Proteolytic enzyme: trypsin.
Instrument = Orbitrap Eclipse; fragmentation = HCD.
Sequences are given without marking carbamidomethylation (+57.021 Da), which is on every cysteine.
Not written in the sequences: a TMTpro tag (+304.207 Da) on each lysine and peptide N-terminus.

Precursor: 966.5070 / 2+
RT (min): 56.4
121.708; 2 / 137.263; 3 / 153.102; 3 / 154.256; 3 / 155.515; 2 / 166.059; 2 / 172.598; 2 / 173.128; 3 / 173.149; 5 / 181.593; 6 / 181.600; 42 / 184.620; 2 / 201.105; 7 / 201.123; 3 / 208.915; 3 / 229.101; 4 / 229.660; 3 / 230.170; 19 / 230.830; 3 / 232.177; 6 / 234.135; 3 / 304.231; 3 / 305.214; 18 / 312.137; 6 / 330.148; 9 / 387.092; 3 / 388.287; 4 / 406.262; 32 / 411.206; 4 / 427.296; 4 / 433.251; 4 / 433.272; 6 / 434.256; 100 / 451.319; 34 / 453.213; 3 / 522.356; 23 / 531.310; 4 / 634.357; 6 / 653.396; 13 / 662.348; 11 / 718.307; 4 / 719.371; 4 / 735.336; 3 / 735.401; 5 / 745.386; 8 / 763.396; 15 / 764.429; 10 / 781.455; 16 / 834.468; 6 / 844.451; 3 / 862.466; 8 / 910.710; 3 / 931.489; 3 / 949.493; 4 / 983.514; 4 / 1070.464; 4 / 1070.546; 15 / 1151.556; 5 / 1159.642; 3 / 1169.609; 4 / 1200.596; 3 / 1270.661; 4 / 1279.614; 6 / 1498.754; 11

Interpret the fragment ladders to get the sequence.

The neutral mass calculated from the precursor m/z 966.5070 and charge 2+ is 1930.999 Da.

The y ions, taken from the C-terminus, build up from water plus a proton (19.018):
y1 451.319: +432.301 = K(+304.21)
y2 522.356: +71.037 = A
y3 653.396: +131.040 = M
y4 781.455: +128.059 = Q
y6 983.514: +202.059 = possibly A + M, or D + S
y7 1070.546: +87.032 = S
y8 1169.609: +99.063 = V
y9 1270.661: +101.052 = T
y11 1498.754: +228.093 = possibly D + L/I, or E + V, or M + P, or N + N
End of the y ladder to MH+: 433.25 = E with the terminal +304.21

b ladder, read from the N-terminal end, beginning with a proton (1.007):
b1 434.256: +433.249 = E with the terminal +304.21
b2 531.310: +97.054 = P
b3 662.348: +131.038 = M
b4 763.396: +101.048 = T
b5 862.466: +99.070 = V
b6 949.493: +87.027 = S
b8 1151.556: +202.063 = possibly A + M, or D + S
b9 1279.614: +128.058 = Q
Subtract the last b ion from the whole peptide (MH+, less water): 634.38 = a gap (residues unknown)

The steps fix EPMTVS<gap 202.063>QMAK, where a mass stands for residues that they leave open.

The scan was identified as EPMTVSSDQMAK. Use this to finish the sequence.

SD accounts for the 202.063 gap (calc. 202.059).
The whole peptide comes to 1930.999 Da, against 1930.999 measured.

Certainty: 0.99
Explained peaks:
b1 434.256
y1 451.319
a1 406.262
y2 522.356
tag ion 305.214
y4 781.455
b4 763.396
y7 1070.546
y3 653.396
y11 1498.754
b3 662.348
y4-NH3 764.429
int PMT 330.148
b4-H2O 745.386
b5 862.466
int PM-CO 201.105
a3 634.357
b9 1279.614
a5 834.468
int PMT-H2O 312.137
a4 735.401
b8 1151.556
y6 983.514
b2 531.310
int PM 229.101
y9 1270.661
b6 949.493
y8 1169.609
b6-H2O 931.489
b5-H2O 844.451
int TV 201.123
int TV-CO 173.128